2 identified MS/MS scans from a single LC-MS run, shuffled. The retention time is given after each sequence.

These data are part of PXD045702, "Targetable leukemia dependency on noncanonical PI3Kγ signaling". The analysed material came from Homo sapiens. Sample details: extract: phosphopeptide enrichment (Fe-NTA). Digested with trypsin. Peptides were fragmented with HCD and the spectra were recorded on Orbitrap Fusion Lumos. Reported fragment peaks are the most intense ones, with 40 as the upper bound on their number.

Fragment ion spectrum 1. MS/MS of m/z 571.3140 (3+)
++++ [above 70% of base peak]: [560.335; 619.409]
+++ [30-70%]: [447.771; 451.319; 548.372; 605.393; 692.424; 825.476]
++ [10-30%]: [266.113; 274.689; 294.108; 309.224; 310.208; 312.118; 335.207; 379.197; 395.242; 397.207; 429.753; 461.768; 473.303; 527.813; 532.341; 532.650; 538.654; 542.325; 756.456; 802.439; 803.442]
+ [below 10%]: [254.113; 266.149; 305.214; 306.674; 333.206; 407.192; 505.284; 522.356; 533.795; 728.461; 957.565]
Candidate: [TMTpro]-PASPVS[Phospho]PSGPK[TMTpro]
Confidence: near certain
Annotation: 274.689 y2²⁺, 305.214 cleaved tag, 395.242 y5²⁺, 429.753 y6-H3PO4²⁺, 451.319 y1, 473.303 b2, 527.813 y8-H3PO4²⁺, 532.341 a3, 538.654 precursor-H3PO4³⁺, 542.325 b3-H2O, 548.372 y2, 560.335 b3, 605.393 y3, 692.424 y4, 728.461 a5, 756.456 b5, 825.476 b6-H3PO4, 957.565 y7-H3PO4
Recorded at 31.6 min

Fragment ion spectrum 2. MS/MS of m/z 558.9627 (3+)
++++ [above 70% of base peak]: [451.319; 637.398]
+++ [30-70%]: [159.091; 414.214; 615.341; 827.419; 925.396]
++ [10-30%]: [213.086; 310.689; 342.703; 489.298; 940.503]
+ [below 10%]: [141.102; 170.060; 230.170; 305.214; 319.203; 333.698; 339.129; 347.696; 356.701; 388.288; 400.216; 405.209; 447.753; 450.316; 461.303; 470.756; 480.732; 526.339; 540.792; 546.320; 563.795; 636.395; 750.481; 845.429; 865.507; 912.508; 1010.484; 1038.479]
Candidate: [TMTpro]-PSGS[Phospho]PDLWK[TMTpro]
Confidence: near certain
Annotation: 159.091 imm. W, 213.086 internal PD, 305.214 cleaved tag, 310.689 y2-NH3²⁺, 319.203 y2²⁺, 451.319 y1, 461.303 a2, 489.298 b2, 546.320 b3, 615.341 b4-H3PO4, 637.398 y2, 750.481 y3, 827.419 b6-H3PO4, 865.507 y4, 925.396 b6, 940.503 b7-H3PO4, 1010.484 a7, 1038.479 b7
Recorded at 60.4 min